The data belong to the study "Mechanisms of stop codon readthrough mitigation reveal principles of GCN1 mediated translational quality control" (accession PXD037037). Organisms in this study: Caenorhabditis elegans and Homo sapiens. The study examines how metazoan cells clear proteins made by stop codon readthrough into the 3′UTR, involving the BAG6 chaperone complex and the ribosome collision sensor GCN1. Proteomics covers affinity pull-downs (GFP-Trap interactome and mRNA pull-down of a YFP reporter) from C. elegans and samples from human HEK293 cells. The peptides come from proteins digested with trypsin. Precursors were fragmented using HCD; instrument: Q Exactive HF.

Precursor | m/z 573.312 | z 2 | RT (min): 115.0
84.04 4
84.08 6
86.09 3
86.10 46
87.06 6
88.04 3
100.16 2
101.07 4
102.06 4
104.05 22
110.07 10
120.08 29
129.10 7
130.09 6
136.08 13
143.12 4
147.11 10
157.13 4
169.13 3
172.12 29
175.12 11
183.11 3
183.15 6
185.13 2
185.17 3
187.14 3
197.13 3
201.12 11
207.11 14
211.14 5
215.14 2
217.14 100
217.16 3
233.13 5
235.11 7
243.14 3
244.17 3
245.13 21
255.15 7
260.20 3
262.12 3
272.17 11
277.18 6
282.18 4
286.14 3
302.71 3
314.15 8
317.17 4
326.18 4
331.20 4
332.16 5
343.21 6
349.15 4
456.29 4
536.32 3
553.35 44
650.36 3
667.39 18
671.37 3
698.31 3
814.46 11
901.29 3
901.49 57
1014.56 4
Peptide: MISFNPIAPR
How sure: 0.99
Could also be: n/a
Mods: none
Elemental formula: C52H84N14O13S
Monoisotopic mass: 1144.6063 Da
Cleavages seen: 9 of 9
Observed mass: 1144.609 Da
Specificity: one end was not made by the enzyme
What each peak is:
imm L/I 86.10
imm N 87.06
imm M 104.05
imm F 120.08
int. IA-CO 157.13
y1 175.12
int. IS-H2O 183.11
int. PI-CO 183.15
int. IA 185.13
int. IS 201.12
int. SF-CO 207.11
int. PI 211.14
a2 217.14
int. SF 235.11
b2 245.13
y2-NH3 255.15
int. FN 262.12
y2 272.17
y5++ 277.18
int. PIA 282.18
b3-H2O 314.15
y3-NH3 326.18
b3 332.16
y3 343.21
int. SFN 349.15
y4 456.29
y5-NH3 536.32
y5 553.35
y6-NH3 650.36
y6 667.39
y7 814.46
y8 901.49
y9 1014.56